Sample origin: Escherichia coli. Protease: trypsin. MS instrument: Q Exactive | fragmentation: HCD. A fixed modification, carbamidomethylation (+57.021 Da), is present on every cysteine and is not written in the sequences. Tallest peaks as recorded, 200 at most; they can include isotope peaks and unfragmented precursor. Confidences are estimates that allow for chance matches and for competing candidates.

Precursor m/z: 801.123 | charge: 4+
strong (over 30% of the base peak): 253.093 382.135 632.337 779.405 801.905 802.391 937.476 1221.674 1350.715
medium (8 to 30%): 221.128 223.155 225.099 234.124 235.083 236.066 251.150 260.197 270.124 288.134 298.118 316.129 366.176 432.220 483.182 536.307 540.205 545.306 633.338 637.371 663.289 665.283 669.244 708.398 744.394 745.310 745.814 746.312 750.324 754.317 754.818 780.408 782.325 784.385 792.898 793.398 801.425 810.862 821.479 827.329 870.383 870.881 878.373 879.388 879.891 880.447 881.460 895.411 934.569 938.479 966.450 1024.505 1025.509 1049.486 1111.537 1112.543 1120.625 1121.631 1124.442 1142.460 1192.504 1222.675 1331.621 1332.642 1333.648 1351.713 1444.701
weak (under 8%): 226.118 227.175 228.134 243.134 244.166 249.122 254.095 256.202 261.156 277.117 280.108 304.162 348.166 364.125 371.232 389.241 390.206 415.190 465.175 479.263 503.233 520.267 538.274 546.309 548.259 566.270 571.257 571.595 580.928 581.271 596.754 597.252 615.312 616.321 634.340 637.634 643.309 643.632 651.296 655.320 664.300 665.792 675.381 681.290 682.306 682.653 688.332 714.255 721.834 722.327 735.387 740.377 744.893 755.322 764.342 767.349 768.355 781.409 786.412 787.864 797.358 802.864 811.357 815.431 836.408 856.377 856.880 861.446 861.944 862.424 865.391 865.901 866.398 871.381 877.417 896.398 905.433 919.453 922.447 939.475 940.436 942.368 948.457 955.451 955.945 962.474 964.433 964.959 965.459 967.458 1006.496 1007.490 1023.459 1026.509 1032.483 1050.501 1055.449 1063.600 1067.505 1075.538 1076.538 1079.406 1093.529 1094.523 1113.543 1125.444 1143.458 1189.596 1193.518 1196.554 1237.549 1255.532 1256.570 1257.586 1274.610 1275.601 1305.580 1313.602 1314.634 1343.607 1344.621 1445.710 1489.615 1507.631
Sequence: EWLHDSQMDLHDIHIGYSSGTFSLQER, confident
PTMs: none
Share of listed intensity explained: 52%
Protein: Biosynthetic arginine decarboxylase (speA, Q8XCX9)
Precursor neutral mass: 3200.463 Da
Residues whose order the peaks leave open: E1-W2, L3-H4, S6-Q7, M8-D9, E26-R27
Peak identities:
304.162,y2 +ER
432.220,y3 +Q
545.306,y4 +L
632.337,y5 +S
779.405,y6 +F
390.206,y6^2+
880.447,y7 +T
937.476,y8 +G
1024.505,y9 +S
1111.537,y10 +S
1274.610,y11 +Y
1331.621,y12 +G
1444.701,y13 +I
905.433,y16^2+ +DIH
316.129,b2 +EW
566.270,b4 +LH
681.290,b5 +D
896.398,b7 +SQ
1142.460,b9 +MD
1255.532,b10 +L
1507.631,b12 +HD
754.317,b12^2+
810.862,b13^2+ +I
879.388,b14^2+ +H
964.433,b16^2+ +IG
415.190,y3-NH3
615.312,y5-NH3
862.424,y7-H2O
919.453,y8-H2O
1006.496,y9-H2O
1093.529,y10-H2O
1256.570,y11-H2O
1313.602,y12-H2O
964.959,y17-H2O^2+
298.118,b2-H2O
548.259,b4-H2O
663.289,b5-H2O
750.324,b6-H2O
878.373,b7-H2O
1124.442,b9-H2O
1237.549,b10-H2O
1489.615,b12-H2O
745.310,b12-H2O^2+
870.383,b14-H2O^2+
955.451,b16-H2O^2+
288.134,a2
538.274,a4
221.128,TF-CO internal
223.155,LH-CO internal
225.099,HD-CO internal
249.122,TF internal
251.150,LH internal
253.093,HD internal
366.176,LHD internal
479.263,LHDI internal
503.233,HDIH internal
254.095,HD internal iso1
546.309,y4 iso1
633.338,y5 iso1
634.340,y5 iso2
745.814,b12-H2O^2+ iso1
746.312,b12-H2O^2+ iso2
754.818,b12^2+ iso1
755.322,b12^2+ iso2
780.408,y6 iso1
781.409,y6 iso2
811.357,b13^2+ iso1
870.881,b14-H2O^2+ iso1
871.381,b14-H2O^2+ iso2
879.891,b14^2+ iso1
938.479,y8 iso1
939.475,y8 iso2
955.945,b16-H2O^2+ iso1
965.459,y17-H2O^2+ iso1
1025.509,y9 iso1
1026.509,y9 iso2
1094.523,y10-H2O iso1
1112.543,y10 iso1
1113.543,y10 iso2
1125.444,b9-H2O iso1
1143.458,b9 iso1
1445.710,y13 iso1